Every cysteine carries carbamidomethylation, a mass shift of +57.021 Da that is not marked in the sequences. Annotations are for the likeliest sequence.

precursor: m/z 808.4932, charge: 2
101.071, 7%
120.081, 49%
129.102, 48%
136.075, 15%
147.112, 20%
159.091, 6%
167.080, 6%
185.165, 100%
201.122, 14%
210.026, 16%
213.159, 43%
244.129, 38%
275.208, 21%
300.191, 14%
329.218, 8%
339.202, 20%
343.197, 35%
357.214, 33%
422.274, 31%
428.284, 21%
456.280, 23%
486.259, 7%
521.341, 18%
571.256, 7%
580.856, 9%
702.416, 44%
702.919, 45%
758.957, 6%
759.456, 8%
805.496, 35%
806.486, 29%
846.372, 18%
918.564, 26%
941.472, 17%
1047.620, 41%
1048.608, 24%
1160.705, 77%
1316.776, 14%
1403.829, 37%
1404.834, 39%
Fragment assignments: y1 (147.112), y2 (275.208), y3 (422.274), y4 (521.341), y7 (805.496), y8 (918.564), y9 (1047.620), y10 (1160.705), y10²⁺ (580.856), y12 (1316.776), y13 (1403.829), y13²⁺ (702.416), y14²⁺ (758.957), b2 (213.159), b3 (300.191), b4 (357.214), b5 (456.280), y1-H2O (129.102), b4-H2O (339.202), a2 (185.165), a4 (329.218), a5 (428.284), IS internal (201.122), SGV internal (244.129), Imm-F (120.081), y13²⁺ M+1 (702.919), y14²⁺ M+1 (759.456), y13 M+1 (1404.834)
Candidate sequences:
1. VISGVLQ(deam)LGNIVFKK, probability 0.98
Modified residues: deamidation on Q7 | Organism: Homo sapiens

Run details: The material is from Homo sapiens. Conditions of this sample: strain: HUVEC; material: endothelial cell lysate immunoprecipitate; genotype: p130Cas 15F mutant overexpression; treatment: untreated; time: 0 min; extract: p130Cas IP; method: nanoLC-MS/MS Q Exactive, label-free DDA. The digest was prepared with trypsin. Fragmentation type: HCD.